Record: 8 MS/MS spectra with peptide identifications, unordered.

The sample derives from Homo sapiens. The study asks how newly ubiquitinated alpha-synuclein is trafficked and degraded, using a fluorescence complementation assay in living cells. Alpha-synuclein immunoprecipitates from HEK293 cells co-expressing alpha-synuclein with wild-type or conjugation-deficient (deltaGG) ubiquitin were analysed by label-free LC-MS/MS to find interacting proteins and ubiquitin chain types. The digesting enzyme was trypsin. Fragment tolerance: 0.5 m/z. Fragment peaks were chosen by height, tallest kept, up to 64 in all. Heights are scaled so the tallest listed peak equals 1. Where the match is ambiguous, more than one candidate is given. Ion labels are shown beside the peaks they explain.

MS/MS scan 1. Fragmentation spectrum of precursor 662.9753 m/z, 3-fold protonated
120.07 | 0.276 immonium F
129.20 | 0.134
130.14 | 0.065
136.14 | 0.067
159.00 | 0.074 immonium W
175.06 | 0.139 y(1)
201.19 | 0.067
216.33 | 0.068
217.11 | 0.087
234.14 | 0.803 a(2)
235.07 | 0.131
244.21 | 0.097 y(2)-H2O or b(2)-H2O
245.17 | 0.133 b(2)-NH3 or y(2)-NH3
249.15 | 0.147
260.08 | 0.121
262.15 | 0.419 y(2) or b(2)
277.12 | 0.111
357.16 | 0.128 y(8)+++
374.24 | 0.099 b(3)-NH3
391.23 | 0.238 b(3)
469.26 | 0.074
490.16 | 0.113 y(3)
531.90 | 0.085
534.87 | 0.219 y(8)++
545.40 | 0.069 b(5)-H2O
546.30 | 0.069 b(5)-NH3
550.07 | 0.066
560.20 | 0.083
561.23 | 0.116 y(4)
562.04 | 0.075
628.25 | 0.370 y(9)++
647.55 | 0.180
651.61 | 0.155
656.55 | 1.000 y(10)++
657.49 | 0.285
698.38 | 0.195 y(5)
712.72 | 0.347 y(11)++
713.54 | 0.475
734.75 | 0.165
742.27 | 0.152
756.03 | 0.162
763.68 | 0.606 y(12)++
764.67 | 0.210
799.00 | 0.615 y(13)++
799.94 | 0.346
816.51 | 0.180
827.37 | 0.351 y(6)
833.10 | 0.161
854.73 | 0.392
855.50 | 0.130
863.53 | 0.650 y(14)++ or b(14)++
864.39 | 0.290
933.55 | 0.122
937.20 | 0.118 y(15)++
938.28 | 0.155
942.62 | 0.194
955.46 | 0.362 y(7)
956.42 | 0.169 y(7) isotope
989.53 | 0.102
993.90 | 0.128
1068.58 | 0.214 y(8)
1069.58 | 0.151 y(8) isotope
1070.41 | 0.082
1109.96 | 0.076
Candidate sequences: {"NFEATLGWLQEHAC[+125.0477]SR": "90%"}
Neutral mass: 1985.904 Da

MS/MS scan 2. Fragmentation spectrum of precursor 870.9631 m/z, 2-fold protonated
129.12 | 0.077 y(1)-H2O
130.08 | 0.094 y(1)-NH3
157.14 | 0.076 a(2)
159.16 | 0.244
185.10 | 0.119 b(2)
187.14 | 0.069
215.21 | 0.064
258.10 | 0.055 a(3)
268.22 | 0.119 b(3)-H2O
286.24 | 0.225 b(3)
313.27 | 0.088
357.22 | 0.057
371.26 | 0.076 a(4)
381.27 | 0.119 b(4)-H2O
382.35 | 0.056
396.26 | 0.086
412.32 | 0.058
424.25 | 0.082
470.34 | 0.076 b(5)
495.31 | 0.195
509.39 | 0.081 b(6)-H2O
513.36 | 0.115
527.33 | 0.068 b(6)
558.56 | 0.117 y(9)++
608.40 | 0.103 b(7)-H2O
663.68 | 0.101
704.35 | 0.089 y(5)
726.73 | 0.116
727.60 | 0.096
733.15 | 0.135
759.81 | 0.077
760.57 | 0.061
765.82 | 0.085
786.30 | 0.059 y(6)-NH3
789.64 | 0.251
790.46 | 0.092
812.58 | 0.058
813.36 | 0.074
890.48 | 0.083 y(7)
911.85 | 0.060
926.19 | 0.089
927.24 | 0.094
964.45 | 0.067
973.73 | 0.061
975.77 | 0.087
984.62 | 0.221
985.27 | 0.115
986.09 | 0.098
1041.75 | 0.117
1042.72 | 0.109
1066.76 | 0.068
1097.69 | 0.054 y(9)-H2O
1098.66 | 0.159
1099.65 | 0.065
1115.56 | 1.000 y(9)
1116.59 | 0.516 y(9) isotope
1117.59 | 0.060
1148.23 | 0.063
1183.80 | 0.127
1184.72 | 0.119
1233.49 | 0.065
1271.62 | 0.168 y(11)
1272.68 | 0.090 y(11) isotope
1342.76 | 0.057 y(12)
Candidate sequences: {"AITIAGVPQSVTEC[+125.0477]VK": "90%"}
Neutral mass: 1739.912 Da

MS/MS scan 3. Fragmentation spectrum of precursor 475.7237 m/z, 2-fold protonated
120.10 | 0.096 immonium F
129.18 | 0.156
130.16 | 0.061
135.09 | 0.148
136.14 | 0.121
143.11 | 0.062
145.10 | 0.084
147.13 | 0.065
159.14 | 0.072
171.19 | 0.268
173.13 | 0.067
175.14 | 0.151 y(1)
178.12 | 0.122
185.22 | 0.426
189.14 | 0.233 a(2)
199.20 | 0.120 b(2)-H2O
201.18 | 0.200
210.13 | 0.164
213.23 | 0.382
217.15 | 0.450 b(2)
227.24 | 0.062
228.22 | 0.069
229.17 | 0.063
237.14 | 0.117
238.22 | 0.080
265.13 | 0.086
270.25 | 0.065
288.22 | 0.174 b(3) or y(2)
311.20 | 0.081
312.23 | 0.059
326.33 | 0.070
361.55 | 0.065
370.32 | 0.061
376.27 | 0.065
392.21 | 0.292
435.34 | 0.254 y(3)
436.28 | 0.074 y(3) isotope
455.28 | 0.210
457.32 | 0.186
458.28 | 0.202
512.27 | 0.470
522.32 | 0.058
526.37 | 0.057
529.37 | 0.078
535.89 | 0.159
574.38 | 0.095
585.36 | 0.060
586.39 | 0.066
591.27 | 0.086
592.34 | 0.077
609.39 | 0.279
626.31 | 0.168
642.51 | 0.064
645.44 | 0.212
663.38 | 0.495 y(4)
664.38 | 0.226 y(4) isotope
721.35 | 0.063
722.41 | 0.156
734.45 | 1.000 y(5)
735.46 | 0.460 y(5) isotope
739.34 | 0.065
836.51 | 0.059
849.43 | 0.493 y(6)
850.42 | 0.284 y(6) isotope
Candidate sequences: {"TDAC[+125.0477]FIR": "90%"}
Neutral mass: 949.433 Da

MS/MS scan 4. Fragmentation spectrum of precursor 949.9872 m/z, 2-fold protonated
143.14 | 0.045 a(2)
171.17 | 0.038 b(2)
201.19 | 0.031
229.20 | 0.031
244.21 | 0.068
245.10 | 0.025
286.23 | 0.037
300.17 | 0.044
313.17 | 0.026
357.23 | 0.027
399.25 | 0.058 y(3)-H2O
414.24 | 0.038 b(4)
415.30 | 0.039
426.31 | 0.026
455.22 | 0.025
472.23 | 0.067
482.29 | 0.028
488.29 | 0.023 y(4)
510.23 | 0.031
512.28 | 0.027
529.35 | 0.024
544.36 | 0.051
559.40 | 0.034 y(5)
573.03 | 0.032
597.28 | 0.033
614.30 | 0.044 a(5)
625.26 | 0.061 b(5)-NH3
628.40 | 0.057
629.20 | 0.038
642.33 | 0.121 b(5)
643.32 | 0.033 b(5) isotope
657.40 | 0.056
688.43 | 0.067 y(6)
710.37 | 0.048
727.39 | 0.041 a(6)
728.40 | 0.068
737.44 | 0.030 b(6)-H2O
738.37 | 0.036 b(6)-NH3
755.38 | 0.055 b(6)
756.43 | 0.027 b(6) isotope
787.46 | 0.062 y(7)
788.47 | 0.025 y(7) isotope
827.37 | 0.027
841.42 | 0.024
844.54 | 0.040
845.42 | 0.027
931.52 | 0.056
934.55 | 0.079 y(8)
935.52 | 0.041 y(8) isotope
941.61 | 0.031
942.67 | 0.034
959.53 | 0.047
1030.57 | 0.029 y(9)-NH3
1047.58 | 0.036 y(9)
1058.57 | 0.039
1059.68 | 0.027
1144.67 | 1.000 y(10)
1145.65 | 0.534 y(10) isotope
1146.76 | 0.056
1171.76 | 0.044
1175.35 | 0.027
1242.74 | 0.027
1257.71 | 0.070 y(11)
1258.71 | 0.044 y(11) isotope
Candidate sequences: {"GIDQC[+125.0477]IPLFVEAALER": "90%"}
Neutral mass: 1897.960 Da

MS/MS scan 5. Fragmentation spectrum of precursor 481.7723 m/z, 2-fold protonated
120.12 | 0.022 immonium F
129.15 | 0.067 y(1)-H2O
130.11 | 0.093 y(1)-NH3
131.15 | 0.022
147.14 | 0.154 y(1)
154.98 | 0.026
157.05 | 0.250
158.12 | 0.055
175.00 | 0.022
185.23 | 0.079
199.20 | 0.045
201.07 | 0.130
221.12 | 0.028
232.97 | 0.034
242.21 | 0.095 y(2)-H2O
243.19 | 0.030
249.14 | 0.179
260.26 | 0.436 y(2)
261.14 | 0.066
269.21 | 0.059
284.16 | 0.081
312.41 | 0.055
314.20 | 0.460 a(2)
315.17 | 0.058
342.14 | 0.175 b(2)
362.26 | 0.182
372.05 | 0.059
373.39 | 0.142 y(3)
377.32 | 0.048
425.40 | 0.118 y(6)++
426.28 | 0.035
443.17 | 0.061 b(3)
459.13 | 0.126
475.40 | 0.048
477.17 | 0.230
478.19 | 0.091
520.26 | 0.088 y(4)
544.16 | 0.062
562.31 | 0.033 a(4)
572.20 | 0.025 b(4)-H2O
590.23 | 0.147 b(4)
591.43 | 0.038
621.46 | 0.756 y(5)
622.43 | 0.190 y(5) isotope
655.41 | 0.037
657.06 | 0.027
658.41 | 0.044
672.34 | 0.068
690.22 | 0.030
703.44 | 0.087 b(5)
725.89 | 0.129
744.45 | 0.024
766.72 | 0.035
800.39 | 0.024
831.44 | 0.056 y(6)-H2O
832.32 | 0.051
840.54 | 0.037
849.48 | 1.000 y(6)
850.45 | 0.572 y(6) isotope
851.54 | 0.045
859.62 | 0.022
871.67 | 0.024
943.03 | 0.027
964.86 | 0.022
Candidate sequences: {"LC[+125.0477]TFILK": "90%"}
Neutral mass: 961.530 Da

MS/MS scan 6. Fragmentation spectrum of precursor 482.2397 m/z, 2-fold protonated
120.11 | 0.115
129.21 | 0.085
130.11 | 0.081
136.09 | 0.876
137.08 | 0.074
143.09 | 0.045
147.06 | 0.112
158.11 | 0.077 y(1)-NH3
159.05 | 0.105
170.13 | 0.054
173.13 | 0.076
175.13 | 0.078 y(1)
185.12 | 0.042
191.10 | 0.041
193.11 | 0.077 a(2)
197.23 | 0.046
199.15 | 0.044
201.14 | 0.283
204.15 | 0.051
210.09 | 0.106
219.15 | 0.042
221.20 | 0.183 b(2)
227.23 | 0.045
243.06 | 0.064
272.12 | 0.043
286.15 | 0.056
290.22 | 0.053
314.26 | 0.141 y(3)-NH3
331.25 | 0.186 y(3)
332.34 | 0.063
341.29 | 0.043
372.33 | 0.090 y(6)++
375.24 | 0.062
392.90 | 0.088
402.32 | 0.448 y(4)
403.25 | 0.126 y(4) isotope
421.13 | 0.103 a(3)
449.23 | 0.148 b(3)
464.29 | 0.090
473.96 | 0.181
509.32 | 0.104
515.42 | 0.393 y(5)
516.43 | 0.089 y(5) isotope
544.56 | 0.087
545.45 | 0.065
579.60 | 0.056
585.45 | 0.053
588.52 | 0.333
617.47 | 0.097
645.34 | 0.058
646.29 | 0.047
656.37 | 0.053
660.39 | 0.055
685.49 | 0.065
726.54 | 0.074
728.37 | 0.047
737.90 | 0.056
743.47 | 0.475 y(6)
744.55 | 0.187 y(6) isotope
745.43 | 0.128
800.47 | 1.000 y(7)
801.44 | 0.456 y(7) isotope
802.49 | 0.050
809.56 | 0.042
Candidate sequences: {"YGC[+125.0477]LAGVR": "90%"}
Neutral mass: 962.465 Da

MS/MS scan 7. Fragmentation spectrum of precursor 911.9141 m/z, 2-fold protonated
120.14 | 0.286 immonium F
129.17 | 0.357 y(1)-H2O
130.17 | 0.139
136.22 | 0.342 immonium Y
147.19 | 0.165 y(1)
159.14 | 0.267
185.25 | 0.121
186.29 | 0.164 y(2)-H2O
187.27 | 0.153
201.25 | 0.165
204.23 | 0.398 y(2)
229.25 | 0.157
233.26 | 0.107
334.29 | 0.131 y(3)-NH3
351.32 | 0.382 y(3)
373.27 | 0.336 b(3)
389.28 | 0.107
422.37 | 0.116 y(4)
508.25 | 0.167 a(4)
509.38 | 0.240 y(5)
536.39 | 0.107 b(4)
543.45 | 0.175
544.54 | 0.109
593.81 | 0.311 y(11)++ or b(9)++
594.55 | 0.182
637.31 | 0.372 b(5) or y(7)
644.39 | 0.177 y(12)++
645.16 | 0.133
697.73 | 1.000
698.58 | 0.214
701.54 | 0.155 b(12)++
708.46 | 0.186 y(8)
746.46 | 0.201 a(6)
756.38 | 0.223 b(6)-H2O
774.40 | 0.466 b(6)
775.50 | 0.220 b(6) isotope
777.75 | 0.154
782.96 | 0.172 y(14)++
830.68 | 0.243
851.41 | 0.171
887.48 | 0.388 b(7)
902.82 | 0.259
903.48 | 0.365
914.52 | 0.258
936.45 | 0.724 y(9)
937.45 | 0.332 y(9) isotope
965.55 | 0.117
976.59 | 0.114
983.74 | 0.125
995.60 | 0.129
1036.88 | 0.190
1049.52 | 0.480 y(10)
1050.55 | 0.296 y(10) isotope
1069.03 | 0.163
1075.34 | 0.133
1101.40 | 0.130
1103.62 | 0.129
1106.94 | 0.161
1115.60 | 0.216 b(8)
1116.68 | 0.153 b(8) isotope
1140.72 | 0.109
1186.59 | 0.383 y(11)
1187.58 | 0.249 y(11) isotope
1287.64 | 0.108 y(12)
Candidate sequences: {"[-17.0265]-QFNYTHIC[+125.0477]AGASAFGK": "90%"}
Neutral mass: 1821.814 Da

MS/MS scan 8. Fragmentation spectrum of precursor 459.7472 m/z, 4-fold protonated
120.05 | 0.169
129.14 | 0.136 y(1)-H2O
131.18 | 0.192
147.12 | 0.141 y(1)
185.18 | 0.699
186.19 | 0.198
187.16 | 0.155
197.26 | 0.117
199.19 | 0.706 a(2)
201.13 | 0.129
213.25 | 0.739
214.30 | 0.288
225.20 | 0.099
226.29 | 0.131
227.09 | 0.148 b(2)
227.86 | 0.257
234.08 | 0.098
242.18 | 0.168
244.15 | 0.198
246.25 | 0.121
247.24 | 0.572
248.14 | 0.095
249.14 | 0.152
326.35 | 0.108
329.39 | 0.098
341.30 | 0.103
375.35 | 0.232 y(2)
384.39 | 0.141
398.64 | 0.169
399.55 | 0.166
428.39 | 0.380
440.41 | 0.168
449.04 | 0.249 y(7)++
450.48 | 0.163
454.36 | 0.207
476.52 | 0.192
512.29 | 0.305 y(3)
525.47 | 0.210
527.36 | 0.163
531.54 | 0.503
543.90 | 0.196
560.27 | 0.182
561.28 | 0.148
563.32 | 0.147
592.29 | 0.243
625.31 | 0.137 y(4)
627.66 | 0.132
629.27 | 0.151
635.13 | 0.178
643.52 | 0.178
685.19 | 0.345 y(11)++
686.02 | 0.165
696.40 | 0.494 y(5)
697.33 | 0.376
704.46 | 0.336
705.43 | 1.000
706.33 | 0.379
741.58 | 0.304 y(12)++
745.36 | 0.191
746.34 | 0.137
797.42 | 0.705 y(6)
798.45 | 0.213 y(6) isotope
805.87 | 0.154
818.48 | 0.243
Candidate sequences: {"ILQINKDDVTALHC[+125.0477]K": "90%"}
Neutral mass: 1834.960 Da